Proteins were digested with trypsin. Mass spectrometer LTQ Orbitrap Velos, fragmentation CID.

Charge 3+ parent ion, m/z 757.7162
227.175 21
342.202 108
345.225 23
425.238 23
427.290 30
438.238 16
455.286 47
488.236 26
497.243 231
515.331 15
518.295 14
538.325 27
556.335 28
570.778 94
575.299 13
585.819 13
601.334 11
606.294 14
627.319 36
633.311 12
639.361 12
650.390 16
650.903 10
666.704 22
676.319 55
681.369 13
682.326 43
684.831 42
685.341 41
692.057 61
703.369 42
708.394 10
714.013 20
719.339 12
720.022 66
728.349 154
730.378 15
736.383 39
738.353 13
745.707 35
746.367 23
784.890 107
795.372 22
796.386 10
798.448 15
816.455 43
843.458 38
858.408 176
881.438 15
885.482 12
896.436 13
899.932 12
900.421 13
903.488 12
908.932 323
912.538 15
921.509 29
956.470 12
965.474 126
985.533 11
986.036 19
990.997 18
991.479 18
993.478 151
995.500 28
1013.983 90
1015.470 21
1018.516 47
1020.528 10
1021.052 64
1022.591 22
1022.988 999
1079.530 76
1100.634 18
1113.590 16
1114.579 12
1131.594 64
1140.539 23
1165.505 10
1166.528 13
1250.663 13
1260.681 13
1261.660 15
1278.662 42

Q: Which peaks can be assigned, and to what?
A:
y(4)	438.238
y(5) +H	575.299
y(6) +Y	738.353
y(7) +G	795.372
y(9) +PT	993.478
y(9)++	497.243
y(10) +F	1140.539
y(10)++	570.778
y(11)++ +I	627.319
y(12)++ +D	684.831
y(13)++ +S	728.349
y(14)++ +L	784.890
y(15)++ +M[Oxidation]	858.408
y(16)++ +T	908.932
y(17)++ +L	965.474
y(18)++ +D	1022.988
y(18)+++	682.326
y(19)++ +L	1079.530
y(19)+++	720.022
b(2) +IL	227.175
b(3) +D	342.202
b(4) +L	455.286
b(5) +T	556.335
b(6) +M[Oxidation]	703.369
b(7) +L	816.455
b(8) +S	903.488
b(9) +D	1018.516
b(10) +I	1131.594
b(11) +F	1278.662
y(9)-H2O++	488.236
y(12)-NH3++	676.319
y(13)-H2O++	719.339
y(16)-H2O++	899.932
y(16)-NH3++	900.421
y(17)-H2O++	956.470
y(18)-H2O++	1013.983
b(5)-H2O	538.325
b(7)-H2O	798.448
b(8)-H2O	885.482
b(10)-H2O	1113.590
a(4)	427.290
a(11)	1250.663
p-CH4SO+++	736.383

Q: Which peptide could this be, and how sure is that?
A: ILDLTM[Oxidation]LSDIFPTGYHGAYK
Conf.: 0.99